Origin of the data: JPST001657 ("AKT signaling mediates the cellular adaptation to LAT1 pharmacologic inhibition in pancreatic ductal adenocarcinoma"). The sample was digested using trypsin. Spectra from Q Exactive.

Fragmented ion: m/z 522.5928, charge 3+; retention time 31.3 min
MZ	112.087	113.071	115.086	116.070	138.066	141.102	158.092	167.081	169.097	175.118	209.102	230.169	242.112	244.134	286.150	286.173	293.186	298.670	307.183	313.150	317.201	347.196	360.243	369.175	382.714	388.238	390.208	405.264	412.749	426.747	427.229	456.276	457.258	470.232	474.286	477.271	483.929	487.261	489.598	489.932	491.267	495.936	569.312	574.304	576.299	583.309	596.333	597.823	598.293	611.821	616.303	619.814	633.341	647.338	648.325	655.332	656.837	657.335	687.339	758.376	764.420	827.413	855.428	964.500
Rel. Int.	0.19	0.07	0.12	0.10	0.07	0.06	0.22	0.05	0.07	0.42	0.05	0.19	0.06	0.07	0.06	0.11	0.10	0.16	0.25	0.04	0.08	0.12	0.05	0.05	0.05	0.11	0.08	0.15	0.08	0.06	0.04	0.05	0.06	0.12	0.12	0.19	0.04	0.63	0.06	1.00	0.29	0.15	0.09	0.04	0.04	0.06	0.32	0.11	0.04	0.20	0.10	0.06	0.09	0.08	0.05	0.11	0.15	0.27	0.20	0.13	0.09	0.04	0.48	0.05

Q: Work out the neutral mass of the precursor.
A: 1564.757 Da; that is (m/z − 1.00728) times 3.

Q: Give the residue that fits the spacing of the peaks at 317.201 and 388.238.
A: The spacing comes out at 71.037. That corresponds to alanine (A), residue mass 71.037.

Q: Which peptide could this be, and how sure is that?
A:
1. [+229.1629]-SAS[+79.9663]RPAAEPSGAR 98%

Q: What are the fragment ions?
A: y1 (175.118) | y4 (390.208) | y5 (487.261) | y5++ (244.134) | y6 (616.303) | y7 (687.339) | y8 (758.376) | y9 (855.428) | b1 (317.201) | b2 (388.238) | y1-NH3 (158.092) | y3-NH3 (286.150) | y5-NH3 (470.232) | y6-H2O (598.293) | y12-H3PO4++ (576.299) | b3-H3PO4 (457.258) | b4-H3PO4++ (307.183) | b7-H3PO4++ (426.747) | b8-H3PO4++ (491.267) | b10-H3PO4++ (583.309) | b11-H3PO4++ (611.821) | b12-H3PO4++ (647.338) | a2 (360.243) | precursor-H3PO4+++ (489.932) | int(PA-CO) (141.102) | int(PA) (169.097) | int(PSG) (242.112) | int(PSGA) (313.150) | int(PAAE) (369.175) | imm. R-NH3 (112.087) | tag ion (230.169)

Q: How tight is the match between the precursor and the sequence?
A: The deviation from the calculated m/z of 522.5927 is +0.3 ppm.

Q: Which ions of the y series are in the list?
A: y1, y4, y5, y6, y7, y8 and y9.

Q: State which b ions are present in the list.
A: b1 and b2.

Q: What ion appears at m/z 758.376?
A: m/z 758.376 is labelled y8, which refers to the last 8 residues (AAEPSGAR), charge 1+.